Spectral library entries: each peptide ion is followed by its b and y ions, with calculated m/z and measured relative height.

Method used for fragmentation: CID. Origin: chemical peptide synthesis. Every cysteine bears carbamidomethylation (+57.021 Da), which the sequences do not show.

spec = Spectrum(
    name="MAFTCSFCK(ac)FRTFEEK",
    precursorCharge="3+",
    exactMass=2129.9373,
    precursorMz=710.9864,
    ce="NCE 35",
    data=[(276.155, 2.0, "y2+"), (350.153, 5.0, "b3+"), (405.198, 1.0, "y3+"), (451.201, 3.0, "b4+"), (563.798, 2.0, "y8++"), (588.238, 1.0, "b9++"), (611.232, 3.0, "b5+"), (643.814, 52.0, "y9++"), (653.314, 3.0, "y5+"), (661.772, 6.0, "b10++"), (698.264, 7.0, "b6+"), (739.823, 1.0, "b11++"), (760.864, 18.0, "y11++"), (840.879, 38.0, "y12++"), (891.403, 60.0, "y13++"), (928.402, 4.0, "b14++"), (956.484, 12.0, "y7+"), (964.937, 100.0, "y14++"), (992.923, 1.0, "b15++"), (1000.456, 35.0, "y15++")]
)

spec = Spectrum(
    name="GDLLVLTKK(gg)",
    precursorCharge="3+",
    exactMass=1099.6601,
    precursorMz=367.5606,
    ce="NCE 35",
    data=[(173.056, 24.0, "b2+"), (195.129, 2.0, "y2++"), (245.653, 4.0, "y3++"), (261.156, 13.0, "y1+"), (286.140, 17.0, "b3+"), (302.195, 16.0, "y4++"), (351.729, 100.0, "y5++"), (389.251, 4.0, "y2+"), (399.224, 10.0, "b4+"), (408.271, 52.0, "y6++"), (420.763, 17.0, "b8++"), (464.813, 87.0, "y7++"), (490.298, 17.0, "y3+"), (498.292, 6.0, "b5+"), (522.327, 2.0, "y8++"), (603.382, 22.0, "y4+"), (611.376, 1.0, "b6+"), (702.451, 12.0, "y5+")]
)

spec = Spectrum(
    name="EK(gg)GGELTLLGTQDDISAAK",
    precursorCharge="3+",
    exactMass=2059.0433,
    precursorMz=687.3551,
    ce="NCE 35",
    data=[(215.108, 3.0, "b3++"), (218.150, 5.0, "y2+"), (243.619, 6.0, "b4++"), (245.155, 3.0, "y5++"), (289.187, 9.0, "y3+"), (308.140, 1.0, "b5++"), (360.182, 4.0, "y7++"), (364.682, 2.0, "b6++"), (372.188, 7.0, "b2+"), (376.219, 39.0, "y4+"), (415.206, 7.0, "b7++"), (424.211, 12.0, "y8++"), (429.209, 6.0, "b3+"), (471.748, 54.0, "b8++"), (474.735, 21.0, "y9++"), (486.231, 10.0, "b4+"), (489.303, 10.0, "y5+"), (503.246, 21.0, "y10++"), (528.290, 96.0, "b9++"), (556.801, 33.0, "b10++"), (559.788, 27.0, "y11++"), (604.330, 24.0, "y6+"), (607.325, 50.0, "b11++"), (615.273, 24.0, "b5+"), (616.330, 20.0, "y12++"), (666.854, 13.0, "y13++"), (671.354, 40.0, "b12++"), (719.357, 55.0, "y7+"), (723.396, 6.0, "y14++"), (728.357, 22.0, "b6+"), (786.381, 14.0, "b14++"), (816.428, 13.0, "y16++"), (829.405, 33.0, "b7+"), (842.923, 57.0, "b15++"), (844.939, 10.0, "y17++"), (847.416, 45.0, "y8+"), (886.439, 36.0, "b16++"), (921.958, 43.0, "b17++"), (942.489, 48.0, "b8+"), (948.463, 56.0, "y9+"), (957.476, 25.0, "b18++"), (966.008, 4.0, "y18++"), (1005.485, 100.0, "y10+"), (1055.573, 26.0, "b9+"), (1112.595, 11.0, "b10+"), (1118.569, 13.0, "y11+"), (1213.642, 3.0, "b11+"), (1231.653, 2.0, "y12+")]
)

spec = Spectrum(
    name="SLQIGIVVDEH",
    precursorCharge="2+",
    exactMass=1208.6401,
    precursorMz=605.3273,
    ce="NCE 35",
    data=[(201.123, 5.0, "b2+"), (285.119, 4.0, "y2+"), (299.645, 1.0, "y5++"), (329.182, 29.0, "b3+"), (400.146, 30.0, "y3+"), (442.266, 34.0, "b4+"), (499.215, 52.0, "y4+"), (505.269, 57.0, "y9++"), (561.811, 14.0, "y10++"), (598.283, 44.0, "y5+"), (612.372, 8.0, "b6+"), (711.367, 46.0, "y6+"), (768.389, 100.0, "y7+"), (810.508, 22.0, "b8+"), (881.473, 52.0, "y8+"), (925.535, 6.0, "b9+"), (1009.531, 11.0, "y9+"), (1054.578, 1.0, "b10+")]
)

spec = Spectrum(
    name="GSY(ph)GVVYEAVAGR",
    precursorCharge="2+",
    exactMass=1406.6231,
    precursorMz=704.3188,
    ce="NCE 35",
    data=[(232.140, 6.0, "y2+"), (303.178, 20.0, "y3+"), (388.090, 5.0, "b3+"), (402.246, 18.0, "y4+"), (445.112, 5.0, "b4+"), (473.283, 28.0, "y5+"), (544.180, 9.0, "b5+"), (602.326, 34.0, "y6+"), (632.292, 6.0, "y11++"), (643.249, 19.0, "b6+"), (675.808, 6.0, "y12++"), (765.389, 100.0, "y7+"), (806.312, 13.0, "b7+"), (864.457, 85.0, "y8+"), (935.355, 12.0, "b8+"), (963.526, 6.0, "y9+"), (1006.392, 10.0, "b9+"), (1020.547, 13.0, "y10+"), (1105.460, 23.0, "b10+"), (1176.497, 11.0, "b11+"), (1233.519, 2.0, "b12+"), (1263.577, 1.0, "y11+")]
)

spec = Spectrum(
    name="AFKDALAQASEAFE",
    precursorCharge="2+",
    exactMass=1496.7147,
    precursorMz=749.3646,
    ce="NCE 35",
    data=[(219.113, 2.0, "b2+"), (295.129, 35.0, "y2+"), (347.208, 3.0, "b3+"), (359.200, 7.0, "b7++"), (366.166, 10.0, "y3+"), (462.235, 8.0, "b4+"), (495.209, 9.0, "y4+"), (502.264, 1.0, "b10++"), (533.272, 18.0, "b5+"), (566.785, 6.0, "b11++"), (582.241, 28.0, "y5+"), (602.304, 15.0, "b12++"), (640.312, 10.0, "y12++"), (646.356, 94.0, "b6+"), (653.278, 69.0, "y6+"), (675.838, 70.0, "b13++"), (713.846, 4.0, "y13++"), (717.393, 74.0, "b7+"), (781.336, 54.0, "y7+"), (845.452, 100.0, "b8+"), (852.373, 85.0, "y8+"), (916.489, 58.0, "b9+"), (965.457, 19.0, "y9+"), (1003.521, 19.0, "b10+"), (1036.495, 6.0, "y10+"), (1132.563, 30.0, "b11+"), (1151.521, 11.0, "y11+"), (1203.600, 74.0, "b12+"), (1279.616, 6.0, "y12+"), (1350.669, 8.0, "b13+")]
)

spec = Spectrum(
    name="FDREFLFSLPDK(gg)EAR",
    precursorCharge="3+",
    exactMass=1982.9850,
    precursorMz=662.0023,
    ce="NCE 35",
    data=[(246.156, 8.0, "y2+"), (375.199, 2.0, "y3+"), (415.212, 69.0, "y6++"), (419.204, 2.0, "b3+"), (471.754, 8.0, "y7++"), (478.237, 1.0, "b7++"), (515.270, 5.0, "y8++"), (521.753, 4.0, "b8++"), (548.246, 2.0, "b4+"), (578.295, 7.0, "b9++"), (588.804, 3.0, "y9++"), (617.337, 7.0, "y4+"), (645.346, 1.0, "y10++"), (695.315, 2.0, "b5+"), (732.363, 7.0, "y5+"), (808.399, 8.0, "b6+"), (829.416, 100.0, "y6+"), (861.452, 1.0, "y13++"), (869.925, 8.0, "b13++"), (905.444, 2.0, "b14++"), (942.500, 3.0, "y7+"), (955.467, 6.0, "b7+"), (1029.532, 4.0, "y8+"), (1042.499, 11.0, "b8+"), (1155.583, 18.0, "b9+")]
)

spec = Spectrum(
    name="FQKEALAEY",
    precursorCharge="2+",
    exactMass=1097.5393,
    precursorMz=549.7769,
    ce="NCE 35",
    data=[(182.081, 29.0, "y1+"), (276.134, 38.0, "b2+"), (311.124, 16.0, "y2+"), (382.161, 21.0, "y3+"), (394.719, 4.0, "b7++"), (404.229, 8.0, "b3+"), (459.240, 100.0, "b8++"), (476.243, 8.0, "y8++"), (495.245, 12.0, "y4+"), (533.272, 7.0, "b4+"), (566.282, 3.0, "y5+"), (604.309, 22.0, "b5+"), (695.325, 10.0, "y6+"), (717.393, 59.0, "b6+"), (788.430, 78.0, "b7+"), (823.420, 78.0, "y7+"), (917.473, 71.0, "b8+"), (951.478, 2.0, "y8+")]
)